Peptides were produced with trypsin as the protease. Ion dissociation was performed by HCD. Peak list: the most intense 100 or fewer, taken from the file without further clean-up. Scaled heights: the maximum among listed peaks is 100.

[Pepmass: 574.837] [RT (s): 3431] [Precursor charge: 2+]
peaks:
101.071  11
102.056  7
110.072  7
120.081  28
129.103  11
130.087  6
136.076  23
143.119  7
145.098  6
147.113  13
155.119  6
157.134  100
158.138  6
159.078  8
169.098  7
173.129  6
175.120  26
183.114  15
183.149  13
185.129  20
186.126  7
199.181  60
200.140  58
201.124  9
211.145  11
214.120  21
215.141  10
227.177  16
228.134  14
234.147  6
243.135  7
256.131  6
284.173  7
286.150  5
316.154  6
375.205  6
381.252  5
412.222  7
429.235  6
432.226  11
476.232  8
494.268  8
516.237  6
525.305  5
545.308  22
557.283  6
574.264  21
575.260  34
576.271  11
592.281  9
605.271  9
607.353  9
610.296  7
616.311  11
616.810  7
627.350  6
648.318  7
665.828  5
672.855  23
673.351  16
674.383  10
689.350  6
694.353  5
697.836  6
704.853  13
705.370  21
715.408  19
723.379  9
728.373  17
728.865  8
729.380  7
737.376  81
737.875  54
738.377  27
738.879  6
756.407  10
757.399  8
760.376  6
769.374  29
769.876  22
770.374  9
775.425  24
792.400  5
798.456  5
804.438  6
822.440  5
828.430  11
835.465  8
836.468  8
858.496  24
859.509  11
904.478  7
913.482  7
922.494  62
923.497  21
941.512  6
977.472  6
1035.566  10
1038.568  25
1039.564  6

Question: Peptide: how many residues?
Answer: 10 residues long.

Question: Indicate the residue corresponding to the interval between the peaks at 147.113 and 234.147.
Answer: Delta = 87.034; match: serine (S) (residue mass 87.032).

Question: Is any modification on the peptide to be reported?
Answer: Yes. Modification(s): oxidation on M7.

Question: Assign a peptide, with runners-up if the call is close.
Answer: LLSDIIM(ox)ISK
Confidence: almost certain

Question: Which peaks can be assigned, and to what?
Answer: 129.103 is y(1)-H2O | 130.087 is y(1)-NH3 | 147.113 is y(1) | 199.181 is a(2) | 227.177 is b(2) | 234.147 is y(2) | 429.235 is b(4) | 494.268 is y(4) | 607.353 is y(5) | 835.465 is y(7) | 836.468 is y(7) isotope | 858.496 is y(8)-CH4SO | 904.478 is y(8)-H2O | 922.494 is y(8) | 923.497 is y(8) isotope

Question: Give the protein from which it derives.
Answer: Mitofusin FZO1 (FZO1, P38297), residues 475 to 484.